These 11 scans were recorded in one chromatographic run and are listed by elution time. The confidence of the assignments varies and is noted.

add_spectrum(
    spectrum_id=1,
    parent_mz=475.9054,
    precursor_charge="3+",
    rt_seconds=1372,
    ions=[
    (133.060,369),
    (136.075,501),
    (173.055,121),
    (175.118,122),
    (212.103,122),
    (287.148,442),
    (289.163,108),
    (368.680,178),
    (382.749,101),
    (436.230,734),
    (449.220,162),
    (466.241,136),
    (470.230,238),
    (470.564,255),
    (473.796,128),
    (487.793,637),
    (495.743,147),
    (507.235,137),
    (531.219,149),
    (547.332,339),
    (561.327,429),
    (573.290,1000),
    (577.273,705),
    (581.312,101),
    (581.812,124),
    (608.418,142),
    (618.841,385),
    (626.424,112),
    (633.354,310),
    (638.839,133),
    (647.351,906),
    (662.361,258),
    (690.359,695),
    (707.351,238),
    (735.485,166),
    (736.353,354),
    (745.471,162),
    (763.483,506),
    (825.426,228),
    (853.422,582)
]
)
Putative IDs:
* RYQ[Deamidated]QLYHFNR | probable, 90%
* RYQQ[Deamidated]LYHFNR | unlikely, 10%
Mods: deamidation on Q3
Calculated monoisotopic mass: 1424.6949 Da
Precursor error: -0.4 ppm
Matched intensity: 52%
Bond coverage: 6 of 9
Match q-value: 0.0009
Assignments (best match): {"175.12": "y1", "289.16": "y2", "436.23": "y3", "573.29": "y4", "287.15": "y4(2+)", "736.35": "y5", "368.68": "y5(2+)", "577.27": "b4", "690.36": "b5", "853.42": "b6", "495.74": "b7(2+)", "662.36": "a5", "825.43": "a6", "470.23": "precursor-NH3(3+)", "136.08": "imm Y", "470.56": "precursor-NH3(3+) iso1"}

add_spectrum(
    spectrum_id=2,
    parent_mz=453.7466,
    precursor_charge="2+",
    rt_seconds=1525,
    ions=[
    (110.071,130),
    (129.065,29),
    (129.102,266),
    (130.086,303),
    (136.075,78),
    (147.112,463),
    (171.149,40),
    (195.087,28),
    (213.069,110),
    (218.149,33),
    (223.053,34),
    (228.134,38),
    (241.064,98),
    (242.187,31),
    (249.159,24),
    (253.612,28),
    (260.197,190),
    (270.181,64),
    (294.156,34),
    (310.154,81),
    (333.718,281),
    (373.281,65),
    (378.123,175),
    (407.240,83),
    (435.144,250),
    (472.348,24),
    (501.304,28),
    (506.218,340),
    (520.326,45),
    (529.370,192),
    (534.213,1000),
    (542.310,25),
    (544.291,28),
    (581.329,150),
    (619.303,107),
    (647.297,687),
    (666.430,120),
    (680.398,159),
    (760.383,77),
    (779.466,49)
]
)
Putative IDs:
* C[Pyro-carbamidomethyl]PHGVILK | likely, 75%
* none of these | unlikely, 25%
Assignments: {"147.11": "y1", "260.20": "y2", "373.28": "y3", "472.35": "y4", "529.37": "y5", "666.43": "y6", "333.72": "y6(2+)", "241.06": "b2", "378.12": "b3", "435.14": "b4", "534.21": "b5", "647.30": "b6", "760.38": "b7", "129.10": "y1-H2O", "130.09": "y1-NH3", "242.19": "y2-H2O", "223.05": "b2-H2O", "213.07": "a2", "506.22": "a5", "619.30": "a6", "195.09": "int. HG", "270.18": "int. GVI", "294.16": "int. HGV", "407.24": "int. HGVI", "110.07": "imm H"}

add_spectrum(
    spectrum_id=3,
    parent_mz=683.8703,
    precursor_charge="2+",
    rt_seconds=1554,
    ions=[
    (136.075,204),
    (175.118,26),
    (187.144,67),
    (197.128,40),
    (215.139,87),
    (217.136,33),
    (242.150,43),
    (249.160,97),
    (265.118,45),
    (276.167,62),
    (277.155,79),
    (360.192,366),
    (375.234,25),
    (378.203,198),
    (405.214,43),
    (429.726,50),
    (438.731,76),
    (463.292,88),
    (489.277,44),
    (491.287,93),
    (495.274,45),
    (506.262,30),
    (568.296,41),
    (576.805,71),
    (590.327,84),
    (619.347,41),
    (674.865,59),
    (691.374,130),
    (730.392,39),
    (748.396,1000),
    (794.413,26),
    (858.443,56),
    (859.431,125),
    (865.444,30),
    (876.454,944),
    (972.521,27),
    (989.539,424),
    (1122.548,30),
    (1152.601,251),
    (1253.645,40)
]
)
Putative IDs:
* LTYLQGTTNVTR | confident, 99%
Mods: none
Calculated monoisotopic mass: 1365.7252 Da
Precursor error: +0.6 ppm
Matched intensity: 98%
Bond coverage: 11 of 11
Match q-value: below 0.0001
Assignments: {"175.12": "y1", "276.17": "y2", "375.23": "y3", "489.28": "y4", "590.33": "y5", "691.37": "y6", "748.40": "y7", "876.45": "y8", "438.73": "y8(2+)", "989.54": "y9", "495.27": "y9(2+)", "1152.60": "y10", "576.81": "y10(2+)", "1253.65": "y11", "215.14": "b2", "378.20": "b3", "491.29": "b4", "619.35": "b5", "730.39": "y7-H2O", "858.44": "y8-H2O", "859.43": "y8-NH3", "429.73": "y8-H2O(2+)", "972.52": "y9-NH3", "568.30": "y10-NH3(2+)", "197.13": "b2-H2O", "360.19": "b3-H2O", "187.14": "a2", "463.29": "a4", "674.87": "precursor-H2O(2+)", "242.15": "int. LQ", "249.16": "int. YL-CO", "265.12": "int. TY", "277.16": "int. YL", "405.21": "int. YLQ", "506.26": "int. TYLQ", "136.08": "imm Y"}

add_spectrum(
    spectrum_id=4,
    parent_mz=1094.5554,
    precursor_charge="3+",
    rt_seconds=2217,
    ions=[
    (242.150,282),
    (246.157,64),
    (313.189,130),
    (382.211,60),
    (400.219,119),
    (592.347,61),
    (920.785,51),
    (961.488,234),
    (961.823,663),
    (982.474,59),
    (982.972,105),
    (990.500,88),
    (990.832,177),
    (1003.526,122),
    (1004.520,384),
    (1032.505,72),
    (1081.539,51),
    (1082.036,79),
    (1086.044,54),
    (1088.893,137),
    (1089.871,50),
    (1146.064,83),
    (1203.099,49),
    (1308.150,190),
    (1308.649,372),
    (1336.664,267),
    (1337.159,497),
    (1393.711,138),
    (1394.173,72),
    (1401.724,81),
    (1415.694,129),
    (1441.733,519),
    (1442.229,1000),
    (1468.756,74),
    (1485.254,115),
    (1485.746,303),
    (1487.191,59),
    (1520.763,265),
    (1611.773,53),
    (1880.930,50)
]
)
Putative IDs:
* LQASPLGPNLEVVNYRDPQADPLYGVNN[Deamidated]AR | possible, 55%
* LQASPLGPNLEVVNYRDPQADPLYGVN[Deamidated]NAR | unlikely, 25%
* none of these | unlikely, 20%
Assignments (best match): {"246.16": "y2", "1004.52": "y9", "1415.69": "y13", "982.47": "y17(2+)", "1081.54": "y19(2+)", "1146.06": "y20(2+)", "1308.15": "y23(2+)", "1336.66": "y24(2+)", "1441.73": "y26(2+)", "1485.25": "y27(2+)", "990.50": "y27(3+)", "1520.76": "y28(2+)", "242.15": "b2", "313.19": "b3", "400.22": "b4", "382.21": "b4-H2O", "592.35": "b6-H2O", "1088.89": "precursor-NH3(3+)", "982.97": "y17(2+) iso1", "990.83": "y27(3+) iso1", "1082.04": "y19(2+) iso1", "1308.65": "y23(2+) iso1", "1337.16": "y24(2+) iso1", "1442.23": "y26(2+) iso1", "1485.75": "y27(2+) iso1"}

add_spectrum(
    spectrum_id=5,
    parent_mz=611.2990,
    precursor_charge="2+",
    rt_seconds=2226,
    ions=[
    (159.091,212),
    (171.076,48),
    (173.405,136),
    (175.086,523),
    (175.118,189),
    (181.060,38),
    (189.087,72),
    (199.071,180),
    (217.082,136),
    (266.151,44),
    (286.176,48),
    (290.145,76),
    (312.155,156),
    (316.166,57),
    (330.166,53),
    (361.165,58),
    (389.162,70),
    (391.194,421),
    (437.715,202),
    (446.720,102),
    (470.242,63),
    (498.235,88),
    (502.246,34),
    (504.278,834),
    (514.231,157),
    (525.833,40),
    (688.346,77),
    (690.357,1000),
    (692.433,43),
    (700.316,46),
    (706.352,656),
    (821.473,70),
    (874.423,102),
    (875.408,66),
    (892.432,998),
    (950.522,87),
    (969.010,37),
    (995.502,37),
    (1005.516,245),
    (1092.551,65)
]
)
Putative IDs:
* ESLWW[Oxidation]LTDR | possible, 50%
* ESLW[Oxidation]WLTDR | unlikely, 25%
* none of these | unlikely, 25%
Assignments (best match): {"175.12": "y1", "290.15": "y2", "391.19": "y3", "504.28": "y4", "706.35": "y5", "892.43": "y6", "446.72": "y6(2+)", "1005.52": "y7", "1092.55": "y8", "217.08": "b2", "330.17": "b3", "688.35": "y5-H2O", "874.42": "y6-H2O", "875.41": "y6-NH3", "437.72": "y6-H2O(2+)", "199.07": "b2-H2O", "312.16": "b3-H2O", "498.24": "b4-H2O", "189.09": "a2", "316.17": "int. W[Oxidation]L", "361.17": "int. WW[Oxidation]-CO", "389.16": "int. WW[Oxidation]", "502.25": "int. LWW[Oxidation]", "159.09": "imm W"}

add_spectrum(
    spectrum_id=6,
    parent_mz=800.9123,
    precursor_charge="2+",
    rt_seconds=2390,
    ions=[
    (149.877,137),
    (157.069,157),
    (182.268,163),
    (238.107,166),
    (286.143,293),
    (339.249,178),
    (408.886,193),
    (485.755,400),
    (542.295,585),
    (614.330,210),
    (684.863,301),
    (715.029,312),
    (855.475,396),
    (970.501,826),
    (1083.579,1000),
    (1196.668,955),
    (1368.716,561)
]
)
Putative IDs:
* RIAGSELQN[Deamidated]LLGDVD | probable, 90%
Mods: deamidation on N9
Calculated monoisotopic mass: 1599.8104 Da
Precursor error: -0.2 ppm
Matched intensity: 81%
Bond coverage: 6 of 14
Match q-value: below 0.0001
Assignments: {"614.33": "b6", "855.48": "b8", "970.50": "b9", "485.76": "b9(2+)", "1083.58": "b10", "542.30": "b10(2+)", "1196.67": "b11", "1368.72": "b13", "684.86": "b13(2+)", "286.14": "int. LGD"}

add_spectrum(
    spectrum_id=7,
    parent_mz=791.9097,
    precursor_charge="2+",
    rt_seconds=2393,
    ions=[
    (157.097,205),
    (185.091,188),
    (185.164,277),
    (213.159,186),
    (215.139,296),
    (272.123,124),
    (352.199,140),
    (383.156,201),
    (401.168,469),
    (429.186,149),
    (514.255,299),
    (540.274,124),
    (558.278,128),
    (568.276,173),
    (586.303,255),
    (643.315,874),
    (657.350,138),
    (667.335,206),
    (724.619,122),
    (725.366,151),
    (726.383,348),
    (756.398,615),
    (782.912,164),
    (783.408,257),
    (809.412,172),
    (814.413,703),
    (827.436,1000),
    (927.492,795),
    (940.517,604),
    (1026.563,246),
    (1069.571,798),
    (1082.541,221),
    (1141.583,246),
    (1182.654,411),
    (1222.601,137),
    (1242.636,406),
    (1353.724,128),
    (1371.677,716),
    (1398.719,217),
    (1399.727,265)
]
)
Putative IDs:
* SPSEIELALGFSHPV | confident, 99%
Mods: none
Calculated monoisotopic mass: 1581.8039 Da
Precursor error: +0.6 ppm
Matched intensity: 59%
Bond coverage: 11 of 14
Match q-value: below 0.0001
Assignments: {"215.14": "y2", "352.20": "y3", "586.30": "y5", "643.32": "y6", "756.40": "y7", "827.44": "y8", "940.52": "y9", "1069.57": "y10", "1182.65": "y11", "1398.72": "y13", "185.09": "b2", "272.12": "b3", "401.17": "b4", "514.26": "b5", "383.16": "b4-H2O", "809.41": "b8-H2O", "157.10": "a2", "782.91": "precursor-H2O(2+)", "783.41": "precursor-NH3(2+)", "429.19": "int. GFSH", "1399.73": "y13 iso1"}

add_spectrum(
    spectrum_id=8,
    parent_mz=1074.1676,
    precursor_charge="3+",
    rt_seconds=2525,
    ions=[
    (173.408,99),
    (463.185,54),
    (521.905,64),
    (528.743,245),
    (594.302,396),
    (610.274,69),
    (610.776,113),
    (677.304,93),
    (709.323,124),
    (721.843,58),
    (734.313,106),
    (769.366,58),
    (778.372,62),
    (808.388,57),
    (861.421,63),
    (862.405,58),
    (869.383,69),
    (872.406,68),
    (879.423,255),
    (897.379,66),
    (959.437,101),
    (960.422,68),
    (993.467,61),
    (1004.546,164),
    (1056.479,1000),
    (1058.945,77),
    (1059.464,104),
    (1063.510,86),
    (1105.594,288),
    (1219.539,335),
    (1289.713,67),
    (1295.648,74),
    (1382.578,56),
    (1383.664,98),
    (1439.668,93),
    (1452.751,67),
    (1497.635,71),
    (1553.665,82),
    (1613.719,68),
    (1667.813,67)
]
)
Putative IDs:
* LLPPFATTYTPSYSGAGGGYYPSYDPNGHAV | probable, 90%
Mods: none
Calculated monoisotopic mass: 3219.4825 Da
Precursor error: -0.5 ppm
Matched intensity: 60%
Bond coverage: 11 of 30
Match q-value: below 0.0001
Assignments: {"594.30": "y6", "709.32": "y7", "872.41": "y8", "959.44": "y9", "1056.48": "y10", "528.74": "y10(2+)", "1219.54": "y11", "610.27": "y11(2+)", "1382.58": "y12", "1553.67": "y15", "1004.55": "b9", "1105.59": "b10", "1452.75": "b13", "1667.81": "b16", "463.19": "int. PSYD"}

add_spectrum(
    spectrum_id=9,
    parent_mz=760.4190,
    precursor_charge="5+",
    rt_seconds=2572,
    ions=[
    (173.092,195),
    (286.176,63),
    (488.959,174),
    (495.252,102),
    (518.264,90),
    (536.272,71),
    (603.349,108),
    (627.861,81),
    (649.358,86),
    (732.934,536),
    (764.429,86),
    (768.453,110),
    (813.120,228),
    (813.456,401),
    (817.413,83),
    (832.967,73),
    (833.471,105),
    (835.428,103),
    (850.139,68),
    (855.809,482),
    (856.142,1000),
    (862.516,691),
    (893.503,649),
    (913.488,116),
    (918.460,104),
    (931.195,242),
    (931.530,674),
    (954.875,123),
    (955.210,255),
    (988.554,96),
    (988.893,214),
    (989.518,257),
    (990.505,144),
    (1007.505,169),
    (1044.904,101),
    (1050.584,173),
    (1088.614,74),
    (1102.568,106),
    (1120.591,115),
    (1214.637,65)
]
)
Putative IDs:
* TALSYIGQ[Deamidated]TAILQFRPVLC[Carbamidomethyl]Q[Deamidated]APLYTKPPASLHLK | possible, 60%
* TALSYIGQ[Deamidated]TAILQ[Deamidated]FRPVLC[Carbamidomethyl]QAPLYTKPPASLHLK | unlikely, 25%
* none of these | unlikely, 15%
Assignments (best match): {"862.52": "y8", "627.86": "y11(2+)", "732.93": "y13(2+)", "488.96": "y13(3+)", "768.45": "y14(2+)", "813.12": "y21(3+)", "855.81": "y22(3+)", "893.50": "y23(3+)", "931.20": "y24(3+)", "954.88": "y25(3+)", "988.55": "y26(3+)", "1050.58": "y28(3+)", "173.09": "b2", "286.18": "b3", "536.27": "b5", "649.36": "b6", "835.43": "b8", "1007.51": "b10", "1120.59": "b11", "518.26": "b5-H2O", "817.41": "b8-H2O", "918.46": "b9-H2O", "603.35": "int. PLYTK", "813.46": "y21(3+) iso1", "856.14": "y22(3+) iso1", "931.53": "y24(3+) iso1", "955.21": "y25(3+) iso1", "988.89": "y26(3+) iso1"}

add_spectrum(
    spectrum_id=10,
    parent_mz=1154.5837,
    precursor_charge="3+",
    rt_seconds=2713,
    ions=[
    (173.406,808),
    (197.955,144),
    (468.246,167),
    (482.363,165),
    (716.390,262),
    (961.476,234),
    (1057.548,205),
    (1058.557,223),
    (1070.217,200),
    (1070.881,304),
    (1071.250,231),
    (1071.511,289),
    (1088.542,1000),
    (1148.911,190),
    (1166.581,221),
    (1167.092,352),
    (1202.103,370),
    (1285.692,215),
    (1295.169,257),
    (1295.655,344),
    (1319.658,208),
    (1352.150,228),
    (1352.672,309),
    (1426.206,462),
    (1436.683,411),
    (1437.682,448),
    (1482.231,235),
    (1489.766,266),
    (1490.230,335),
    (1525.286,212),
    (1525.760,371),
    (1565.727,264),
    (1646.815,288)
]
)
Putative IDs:
* LGQLAQFN[Deamidated]SVAGVPWTLIEPNEQHDWINQR | probable, 90%
Mods: deamidation on N8
Calculated monoisotopic mass: 3460.7164 Da
Precursor error: +3.7 ppm
Matched intensity: 51%
Bond coverage: 11 of 29
Assignments: {"716.39": "y5", "1436.68": "y11", "1565.73": "y12", "1088.54": "y17(2+)", "1166.58": "y19(2+)", "1202.10": "y20(2+)", "1295.17": "y22(2+)", "1352.67": "y23(2+)", "1426.21": "y24(2+)", "1490.23": "y25(2+)", "1525.76": "y26(2+)", "1148.91": "precursor-NH3(3+)", "1167.09": "y19(2+) iso1", "1437.68": "y11 iso1"}

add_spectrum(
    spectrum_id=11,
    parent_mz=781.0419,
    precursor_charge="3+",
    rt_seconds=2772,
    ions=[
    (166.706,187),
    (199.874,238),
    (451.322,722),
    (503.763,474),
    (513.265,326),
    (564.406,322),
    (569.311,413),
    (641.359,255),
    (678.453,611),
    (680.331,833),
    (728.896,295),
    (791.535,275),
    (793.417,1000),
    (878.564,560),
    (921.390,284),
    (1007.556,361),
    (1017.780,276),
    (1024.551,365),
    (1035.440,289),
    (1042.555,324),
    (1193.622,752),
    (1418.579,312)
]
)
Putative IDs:
* ITDVDDFDQVDATLLTAMQ[Deamidated]TK | likely, 80%
* none of these | unlikely, 20%
Assignments: {"680.33": "y6", "793.42": "y7", "1007.56": "y9", "1193.62": "y11", "921.39": "b8"}

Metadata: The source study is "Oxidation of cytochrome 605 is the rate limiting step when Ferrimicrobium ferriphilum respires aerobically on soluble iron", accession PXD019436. Sample source (organism): Ferrimicrobium acidiphilum DSM 19497. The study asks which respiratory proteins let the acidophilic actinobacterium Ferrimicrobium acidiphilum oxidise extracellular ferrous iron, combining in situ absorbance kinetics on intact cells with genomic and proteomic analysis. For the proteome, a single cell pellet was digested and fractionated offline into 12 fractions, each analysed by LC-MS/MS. Conditions of this sample: strain: DSM 19497; material: cells. The protein sample was treated with trypsin for digestion. Acquisition: HCD on Orbitrap Fusion.